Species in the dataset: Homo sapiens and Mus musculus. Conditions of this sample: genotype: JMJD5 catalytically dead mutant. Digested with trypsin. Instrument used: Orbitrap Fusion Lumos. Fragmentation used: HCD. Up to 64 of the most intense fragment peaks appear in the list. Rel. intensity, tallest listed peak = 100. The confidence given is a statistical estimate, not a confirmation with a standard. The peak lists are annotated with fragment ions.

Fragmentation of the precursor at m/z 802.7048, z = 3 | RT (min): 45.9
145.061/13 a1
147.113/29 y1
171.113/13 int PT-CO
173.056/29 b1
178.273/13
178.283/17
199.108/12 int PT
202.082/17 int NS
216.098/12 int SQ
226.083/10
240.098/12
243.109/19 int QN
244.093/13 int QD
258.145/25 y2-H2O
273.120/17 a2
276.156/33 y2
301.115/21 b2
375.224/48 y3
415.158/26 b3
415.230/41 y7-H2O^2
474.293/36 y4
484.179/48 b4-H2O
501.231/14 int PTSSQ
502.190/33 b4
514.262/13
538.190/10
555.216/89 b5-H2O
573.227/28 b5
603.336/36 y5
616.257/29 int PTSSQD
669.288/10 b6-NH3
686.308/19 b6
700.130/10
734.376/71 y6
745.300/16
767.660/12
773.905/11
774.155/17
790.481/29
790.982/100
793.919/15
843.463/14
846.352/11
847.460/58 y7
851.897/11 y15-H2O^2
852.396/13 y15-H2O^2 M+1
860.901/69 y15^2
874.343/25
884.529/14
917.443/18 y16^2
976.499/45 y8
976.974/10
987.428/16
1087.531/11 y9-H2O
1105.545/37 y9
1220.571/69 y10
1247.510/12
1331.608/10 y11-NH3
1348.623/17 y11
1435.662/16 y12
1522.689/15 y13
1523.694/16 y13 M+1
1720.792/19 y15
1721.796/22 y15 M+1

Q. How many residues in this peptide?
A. The peptide has 21 residues.

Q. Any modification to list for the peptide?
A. Yes. To report: carbamylation on the N-terminus.

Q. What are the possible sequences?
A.
* [Carbamyl]-EQNSALPTSSQDEELMEVVEK (0.85)
* other (0.15)